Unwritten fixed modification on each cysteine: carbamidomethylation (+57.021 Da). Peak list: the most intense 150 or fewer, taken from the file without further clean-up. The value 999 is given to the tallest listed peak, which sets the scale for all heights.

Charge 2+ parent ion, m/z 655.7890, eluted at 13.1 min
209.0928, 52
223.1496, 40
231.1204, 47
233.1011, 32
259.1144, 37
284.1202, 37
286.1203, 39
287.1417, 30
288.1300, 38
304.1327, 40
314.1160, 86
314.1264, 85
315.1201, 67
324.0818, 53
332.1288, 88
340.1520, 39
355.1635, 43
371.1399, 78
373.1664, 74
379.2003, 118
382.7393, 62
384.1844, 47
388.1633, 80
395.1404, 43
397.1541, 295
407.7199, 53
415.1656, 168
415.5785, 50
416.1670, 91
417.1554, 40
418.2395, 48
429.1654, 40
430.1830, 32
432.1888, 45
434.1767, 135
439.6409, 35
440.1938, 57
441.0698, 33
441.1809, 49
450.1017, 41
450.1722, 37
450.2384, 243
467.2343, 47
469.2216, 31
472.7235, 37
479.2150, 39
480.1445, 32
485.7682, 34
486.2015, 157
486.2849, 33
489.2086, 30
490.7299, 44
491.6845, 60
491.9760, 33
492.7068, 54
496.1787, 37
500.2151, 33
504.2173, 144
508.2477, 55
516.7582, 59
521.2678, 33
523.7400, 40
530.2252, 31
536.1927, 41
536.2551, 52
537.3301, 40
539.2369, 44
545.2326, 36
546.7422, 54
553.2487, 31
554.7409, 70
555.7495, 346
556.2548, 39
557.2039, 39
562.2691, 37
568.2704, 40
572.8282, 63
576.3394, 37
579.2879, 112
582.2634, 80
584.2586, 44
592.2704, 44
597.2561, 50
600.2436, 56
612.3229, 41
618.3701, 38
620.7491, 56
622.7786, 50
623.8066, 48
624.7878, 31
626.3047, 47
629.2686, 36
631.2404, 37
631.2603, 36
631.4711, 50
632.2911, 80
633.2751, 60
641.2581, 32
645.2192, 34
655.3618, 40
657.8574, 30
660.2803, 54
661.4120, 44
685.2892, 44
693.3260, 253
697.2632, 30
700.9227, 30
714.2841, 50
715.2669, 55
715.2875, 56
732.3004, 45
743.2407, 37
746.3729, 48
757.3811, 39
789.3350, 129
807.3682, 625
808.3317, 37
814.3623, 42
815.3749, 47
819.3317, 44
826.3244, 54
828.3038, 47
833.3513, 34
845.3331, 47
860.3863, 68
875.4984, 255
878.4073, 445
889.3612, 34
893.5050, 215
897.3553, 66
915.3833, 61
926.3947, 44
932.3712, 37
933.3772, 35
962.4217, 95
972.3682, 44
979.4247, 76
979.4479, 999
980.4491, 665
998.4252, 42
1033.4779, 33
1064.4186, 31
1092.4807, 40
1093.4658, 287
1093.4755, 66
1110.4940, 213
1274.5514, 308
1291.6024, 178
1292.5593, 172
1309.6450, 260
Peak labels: {"304.1327": "a3", "314.1160": "b3-H2O", "332.1288": "b3", "379.2003": "y3", "415.1656": "b4-H2O", "416.1670": "b4-H2O isotope", "450.2384": "y4", "486.2015": "b5-H2O", "504.2173": "b5", "546.7422": "y10-H2O²⁺", "555.7495": "y10²⁺", "556.2548": "y10²⁺ isotope", "579.2879": "y5", "582.2634": "y11-H2O²⁺", "600.2436": "b6-H2O", "693.3260": "y6", "714.2841": "b7-H2O", "715.2669": "b7-NH3", "732.3004": "b7", "807.3682": "y7", "860.3863": "y8-H2O", "878.4073": "y8", "932.3712": "b9", "933.3772": "b9 isotope", "962.4217": "y9-NH3", "979.4479": "y9", "980.4491": "y9 isotope", "1092.4807": "y10-H2O", "1093.4658": "y10-NH3", "1110.4940": "y10"}
Proposed sequence: EAMTANNEAMTK, very strong, 99%
Molecular formula: C51H87N15O21S2
Precursor mass error: -0.6 ppm
Intensity explained: 45%
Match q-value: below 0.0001
Precursor neutral mass: 1309.563 Da
Residues the ladder does not order: E1-A2, M10-K12

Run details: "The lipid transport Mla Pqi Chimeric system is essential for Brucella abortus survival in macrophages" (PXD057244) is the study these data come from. Sample source (organism): Brucella abortus. The study characterises Mpc, a lipid transport complex with homology to the Mla and Pqi systems, in Brucella abortus, looking at its roles in envelope stress tolerance, macrophage survival and outer membrane vesicle lipid composition. This proteomics dataset is a Strep-tag pull-down of MpcA from a strain carrying chromosomal MpcA-StrepTag, used to identify its interaction partners. Recorded for this sample: material: cell lysate; extract: Strep-tag affinity pull-down of MpcA (MagStrep XT beads). Protein digestion was performed with trypsin. Spectra from timsTOF Pro.